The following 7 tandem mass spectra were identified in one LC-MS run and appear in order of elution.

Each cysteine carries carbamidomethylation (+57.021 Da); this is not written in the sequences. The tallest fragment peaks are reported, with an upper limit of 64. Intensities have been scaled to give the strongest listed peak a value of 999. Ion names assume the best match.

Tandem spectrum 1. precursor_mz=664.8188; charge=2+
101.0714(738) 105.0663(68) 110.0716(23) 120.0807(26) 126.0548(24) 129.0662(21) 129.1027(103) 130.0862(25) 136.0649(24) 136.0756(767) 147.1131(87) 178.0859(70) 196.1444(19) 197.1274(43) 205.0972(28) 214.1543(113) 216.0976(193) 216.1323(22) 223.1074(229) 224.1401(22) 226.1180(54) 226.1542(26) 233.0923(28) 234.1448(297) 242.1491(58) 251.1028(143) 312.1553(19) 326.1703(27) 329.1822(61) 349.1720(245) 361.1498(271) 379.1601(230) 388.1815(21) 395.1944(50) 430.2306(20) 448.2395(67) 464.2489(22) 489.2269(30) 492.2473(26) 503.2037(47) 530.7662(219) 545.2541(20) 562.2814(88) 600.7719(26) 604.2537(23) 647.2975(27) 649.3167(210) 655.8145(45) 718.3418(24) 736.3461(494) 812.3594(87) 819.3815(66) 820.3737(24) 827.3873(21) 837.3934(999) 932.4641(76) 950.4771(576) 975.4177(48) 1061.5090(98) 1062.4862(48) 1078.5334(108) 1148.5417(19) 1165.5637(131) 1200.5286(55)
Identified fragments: Q immonium = 101.07, y1-H2O = 129.10, y1-NH3 = 130.09, Y immonium = 136.08, y1 = 147.11, int(QL-CO) = 214.15, int(SQ) = 216.10, y2-H2O = 216.13, a2 = 223.11, b2-H2O = 233.09, y2 = 234.14, int(QL) = 242.15, b2 = 251.10, int(SQL) = 329.18, y3 = 349.17, b3-H2O = 361.15, b3 = 379.16, int(SSNV) = 388.18, y4-H2O = 430.23, y4 = 448.24, a4 = 464.25, b4 = 492.25, y10-H2O++ = 530.77, y5-NH3 = 545.25, y5 = 562.28, y6 = 649.32, precursor-H2O++ = 655.81, y7-H2O = 718.34, y7 = 736.35, y8-H2O = 819.38, y8-NH3 = 820.37, y8 = 837.39, y9-H2O = 932.46, y9 = 950.48, y10-NH3 = 1061.51, y10 = 1078.53, y11-NH3 = 1148.54, y11 = 1165.56
Call: YSQLTSSNVDSK
Conf.: confident
Other contenders: nothing close
PTMs: none; Share of listed intensity explained: 88%

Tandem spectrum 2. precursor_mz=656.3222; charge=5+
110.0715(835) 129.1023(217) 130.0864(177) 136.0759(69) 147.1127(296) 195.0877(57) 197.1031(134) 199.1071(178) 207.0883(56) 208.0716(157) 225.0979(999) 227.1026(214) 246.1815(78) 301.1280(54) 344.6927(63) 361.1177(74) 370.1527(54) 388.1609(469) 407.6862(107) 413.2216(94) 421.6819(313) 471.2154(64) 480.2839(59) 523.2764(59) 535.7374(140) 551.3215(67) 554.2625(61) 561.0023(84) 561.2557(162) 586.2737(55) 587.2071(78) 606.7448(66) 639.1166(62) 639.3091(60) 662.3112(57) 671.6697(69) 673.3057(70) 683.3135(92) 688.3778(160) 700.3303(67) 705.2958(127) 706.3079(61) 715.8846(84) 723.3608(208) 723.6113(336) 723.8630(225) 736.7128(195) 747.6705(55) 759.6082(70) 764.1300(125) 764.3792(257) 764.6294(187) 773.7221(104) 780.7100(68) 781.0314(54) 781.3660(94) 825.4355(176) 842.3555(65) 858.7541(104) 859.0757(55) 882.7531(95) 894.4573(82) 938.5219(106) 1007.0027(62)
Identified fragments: H immonium = 110.07, y1-H2O = 129.10, y1-NH3 = 130.09, Y immonium = 136.08, y1 = 147.11, int(HG) = 195.09, a2 = 197.10, int(EP-CO) = 199.11, b2-H2O = 207.09, b2 = 225.10, int(EP) = 227.10, y2 = 246.18, int(HY) = 301.13, y6++ = 344.69, b3-H2O = 370.15, b3 = 388.16, y7++ = 413.22, b7++ = 421.68, b8++ = 471.22, y4 = 480.28, y14+++ = 523.28, b9++ = 535.74, y5 = 551.32, int(PGYHVE) = 683.31, y6 = 688.38, b6 = 705.30, y13++ = 715.88, y20+++ = 736.71, b20+++ = 747.67, y7 = 825.44, b7 = 842.36, y16++ = 894.46, y8 = 938.52
Call: SHYPGYHVEPVSHGYHAAHNVIHHAYAVK
Conf.: confident
Other contenders: nothing close
PTMs: none; Share of listed intensity explained: 64%

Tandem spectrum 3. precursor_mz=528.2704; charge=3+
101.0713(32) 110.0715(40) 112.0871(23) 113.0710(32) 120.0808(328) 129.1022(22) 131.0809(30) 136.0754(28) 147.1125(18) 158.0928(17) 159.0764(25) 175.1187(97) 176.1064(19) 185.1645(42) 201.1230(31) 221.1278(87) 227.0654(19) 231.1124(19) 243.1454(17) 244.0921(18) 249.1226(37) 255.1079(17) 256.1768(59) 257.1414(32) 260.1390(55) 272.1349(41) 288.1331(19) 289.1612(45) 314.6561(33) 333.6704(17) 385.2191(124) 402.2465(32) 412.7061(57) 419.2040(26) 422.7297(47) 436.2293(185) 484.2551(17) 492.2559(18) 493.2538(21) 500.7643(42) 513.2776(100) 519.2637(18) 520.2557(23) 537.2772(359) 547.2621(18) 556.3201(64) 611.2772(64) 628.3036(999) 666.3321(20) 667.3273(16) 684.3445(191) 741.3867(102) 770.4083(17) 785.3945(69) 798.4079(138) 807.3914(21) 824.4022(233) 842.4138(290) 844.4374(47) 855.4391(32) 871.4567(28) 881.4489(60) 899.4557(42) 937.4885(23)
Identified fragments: Q immonium = 101.07, R-NH3 immonium = 112.09, b2-NH3++ = 120.08, int(GT-CO) = 131.08, y1-NH3 = 158.09, int(GT) = 159.08, y1 = 175.12, int(TF-CO) = 221.13, int(TF-H2O) = 231.11, int(QD) = 244.09, int(TF) = 249.12, b2 = 256.18, b4++ = 257.14, y4-H2O++ = 260.14, y2-NH3 = 272.13, y2 = 289.16, b5++ = 314.66, y5-H2O++ = 333.67, b3 = 385.22, y7-H2O++ = 412.71, y3-NH3 = 419.20, y3 = 436.23, b4 = 513.28, y4-H2O = 519.26, y4-NH3 = 520.26, y4 = 537.28, b5-NH3 = 611.28, b5 = 628.30, y5-H2O = 666.33, y5 = 684.34, b6 = 741.39, y6 = 785.39, b7 = 798.41, y7-H2O = 824.40, y7 = 842.41, a8 = 871.46, b8-H2O = 881.45, b8 = 899.46, y8-H2O = 937.49
Call: RVEQDIGTFTFNR
Conf.: confident
Other contenders: nothing close
PTMs: none; Share of listed intensity explained: 86%

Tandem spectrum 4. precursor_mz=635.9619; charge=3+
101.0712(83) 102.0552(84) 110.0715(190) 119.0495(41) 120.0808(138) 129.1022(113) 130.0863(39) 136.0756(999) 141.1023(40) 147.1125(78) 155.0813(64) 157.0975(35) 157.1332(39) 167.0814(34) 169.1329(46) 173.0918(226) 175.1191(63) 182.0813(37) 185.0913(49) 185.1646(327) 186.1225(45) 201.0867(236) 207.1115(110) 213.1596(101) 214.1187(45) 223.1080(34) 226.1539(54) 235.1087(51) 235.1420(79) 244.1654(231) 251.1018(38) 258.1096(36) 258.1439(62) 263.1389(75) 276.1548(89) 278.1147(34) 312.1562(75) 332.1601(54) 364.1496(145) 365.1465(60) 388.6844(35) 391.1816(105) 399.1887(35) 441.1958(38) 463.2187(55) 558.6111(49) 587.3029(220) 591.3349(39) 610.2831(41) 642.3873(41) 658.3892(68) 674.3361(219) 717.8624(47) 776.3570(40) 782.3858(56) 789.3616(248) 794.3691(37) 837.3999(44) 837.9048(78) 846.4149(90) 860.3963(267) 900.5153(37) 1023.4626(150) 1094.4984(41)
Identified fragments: E immonium = 102.06, F immonium = 120.08, y1-H2O = 129.10, y1-NH3 = 130.09, Y immonium = 136.08, y1 = 147.11, int(SP-CO) = 157.10, int(SP-H2O) = 167.08, a2 = 173.09, int(SP) = 185.09, b2 = 201.09, int(AY-CO) = 207.11, int(AY) = 235.11, int(YV-CO) = 235.14, y2-H2O = 258.14, int(YV) = 263.14, y2 = 276.15, int(PVD) = 312.16, b3 = 364.15, y3 = 391.18, int(DSPV) = 399.19, int(PVDE) = 441.20, b4 = 463.22, y5 = 587.30, b5 = 610.28, y6 = 674.34, y7 = 789.36, b7-H2O = 794.37, y8 = 860.40, y9 = 1023.46, y10 = 1094.50
Call: AEYVFTTAYADSPVDEK
Conf.: confident
Other contenders: nothing close
PTMs: none; Share of listed intensity explained: 65%

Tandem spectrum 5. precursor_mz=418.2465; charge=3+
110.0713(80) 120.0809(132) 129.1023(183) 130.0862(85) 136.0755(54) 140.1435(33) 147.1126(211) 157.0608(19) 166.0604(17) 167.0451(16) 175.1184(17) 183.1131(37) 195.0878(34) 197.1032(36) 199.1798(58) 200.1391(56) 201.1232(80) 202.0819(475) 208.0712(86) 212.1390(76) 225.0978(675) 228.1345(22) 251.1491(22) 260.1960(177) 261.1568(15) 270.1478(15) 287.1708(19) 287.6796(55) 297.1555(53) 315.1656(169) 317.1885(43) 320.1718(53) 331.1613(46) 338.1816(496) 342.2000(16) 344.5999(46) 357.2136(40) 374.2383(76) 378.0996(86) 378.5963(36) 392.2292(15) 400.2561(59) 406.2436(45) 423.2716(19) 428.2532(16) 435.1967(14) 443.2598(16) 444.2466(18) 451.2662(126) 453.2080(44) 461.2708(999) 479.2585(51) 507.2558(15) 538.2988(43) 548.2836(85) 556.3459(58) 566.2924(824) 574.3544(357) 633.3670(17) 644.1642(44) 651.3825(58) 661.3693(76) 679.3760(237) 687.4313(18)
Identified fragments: H immonium = 110.07, y1-H2O = 129.10, y1-NH3 = 130.09, y1 = 147.11, int(LS-H2O) = 183.11, a2 = 197.10, int(NI-CO) = 200.14, int(LS) = 201.12, int(SN) = 202.08, b2 = 225.10, int(NI) = 228.13, int(HL) = 251.15, y2 = 260.20, y5++ = 287.68, int(LSN-H2O) = 297.16, int(LSN) = 315.17, b3-H2O = 320.17, b3 = 338.18, int(LLD) = 342.20, y3-NH3 = 357.21, y3 = 374.24, a4 = 423.27, y4-H2O = 443.26, y4-NH3 = 444.25, b4 = 451.27, y4 = 461.27, int(HLLD) = 479.26, a5 = 538.30, b5-H2O = 548.28, y5-H2O = 556.35, b5 = 566.29, y5 = 574.35, a6 = 651.38, b6-H2O = 661.37, b6 = 679.38
Call: SHLLDLLSNIK
Conf.: confident
Other contenders: nothing close
PTMs: none; Share of listed intensity explained: 84%

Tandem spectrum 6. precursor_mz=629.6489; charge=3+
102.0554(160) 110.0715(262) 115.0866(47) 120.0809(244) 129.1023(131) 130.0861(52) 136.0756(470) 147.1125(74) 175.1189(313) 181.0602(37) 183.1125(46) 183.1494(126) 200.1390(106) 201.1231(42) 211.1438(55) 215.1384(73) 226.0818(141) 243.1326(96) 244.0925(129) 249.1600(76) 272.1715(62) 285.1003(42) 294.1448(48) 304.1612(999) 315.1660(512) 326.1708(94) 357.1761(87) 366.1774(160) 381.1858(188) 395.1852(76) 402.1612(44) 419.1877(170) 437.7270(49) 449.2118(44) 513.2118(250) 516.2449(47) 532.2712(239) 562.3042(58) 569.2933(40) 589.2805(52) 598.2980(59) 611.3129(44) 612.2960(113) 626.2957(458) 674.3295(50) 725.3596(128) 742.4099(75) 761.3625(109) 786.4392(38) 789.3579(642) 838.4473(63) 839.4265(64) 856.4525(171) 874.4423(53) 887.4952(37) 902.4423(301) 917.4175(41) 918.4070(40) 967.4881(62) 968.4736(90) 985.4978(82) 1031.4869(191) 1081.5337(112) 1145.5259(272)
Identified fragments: E immonium = 102.06, H immonium = 110.07, Y immonium = 136.08, y1 = 175.12, int(IP-CO) = 183.15, a2 = 201.12, int(IP) = 211.14, int(IE-CO) = 215.14, int(EN-H2O) = 226.08, int(IE) = 243.13, int(EN) = 244.09, int(HM[+15.9949]) = 285.10, y2 = 304.16, y5++ = 315.17, int(PLD) = 326.17, int(IEN) = 357.18, b3 = 366.18, b6++ = 395.19, y3-NH3 = 402.16, y3 = 419.19, b4-CH4SO = 449.21, b4 = 513.21, b8++ = 516.24, y4 = 532.27, a5 = 598.30, y5-H2O = 611.31, y5-NH3 = 612.30, b5 = 626.30, b6-CH4SO = 725.36, y6 = 742.41, a6 = 761.36, b6 = 789.36, y7-H2O = 838.45, y7-NH3 = 839.43, y7 = 856.45, a7 = 874.44, b7 = 902.44, y8-H2O = 967.49, y8-NH3 = 968.47, y8 = 985.50, b8 = 1031.49, b9-CH4SO = 1081.53, b9 = 1145.53
Call: DLHM[+15.9949]LYIENIPLDER
Conf.: confident
Other contenders: nothing close
PTMs: oxidation on M4; Share of listed intensity explained: 84%

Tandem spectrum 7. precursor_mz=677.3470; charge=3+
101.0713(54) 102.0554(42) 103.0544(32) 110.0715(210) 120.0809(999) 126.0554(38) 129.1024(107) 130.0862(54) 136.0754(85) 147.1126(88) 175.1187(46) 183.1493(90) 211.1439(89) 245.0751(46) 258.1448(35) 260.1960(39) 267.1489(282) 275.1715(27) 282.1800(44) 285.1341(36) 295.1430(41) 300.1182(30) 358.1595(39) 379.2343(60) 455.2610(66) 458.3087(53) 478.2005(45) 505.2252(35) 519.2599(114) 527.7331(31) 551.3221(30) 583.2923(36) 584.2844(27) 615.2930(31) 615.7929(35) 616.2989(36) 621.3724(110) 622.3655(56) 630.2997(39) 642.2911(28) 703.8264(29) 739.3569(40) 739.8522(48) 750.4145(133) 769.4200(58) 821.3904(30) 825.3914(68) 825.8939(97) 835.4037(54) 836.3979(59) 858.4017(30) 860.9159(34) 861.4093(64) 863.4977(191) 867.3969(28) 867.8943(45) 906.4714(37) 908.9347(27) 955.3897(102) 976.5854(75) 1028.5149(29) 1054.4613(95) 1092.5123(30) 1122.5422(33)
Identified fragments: E immonium = 102.06, H immonium = 110.07, Y immonium = 136.08, y1 = 175.12, y4 = 458.31, b9++ = 478.20, b10++ = 527.73, y5 = 621.37, y6 = 750.41, y7 = 863.50, b9 = 955.39, y8 = 976.59, b10 = 1054.46
Call: M[+15.9949]DGHPLSSNVIIEYGLLR
Conf.: fairly confident
Other contenders: nothing close
PTMs: oxidation on M1; Share of listed intensity explained: 25%

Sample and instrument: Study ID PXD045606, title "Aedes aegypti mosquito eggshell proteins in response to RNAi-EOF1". Sample: Aedes aegypti aegypti. Aedes aegypti females were injected with dsRNA against eggshell organizing factor 1 (EOF1) or a firefly luciferase control, then blood fed. Eggshells from mature follicles were isolated and their proteins compared by proteomics to find proteins changed by EOF1 knockdown. Digestion: trypsin. Tandem mass spectra were obtained on Q Exactive Plus.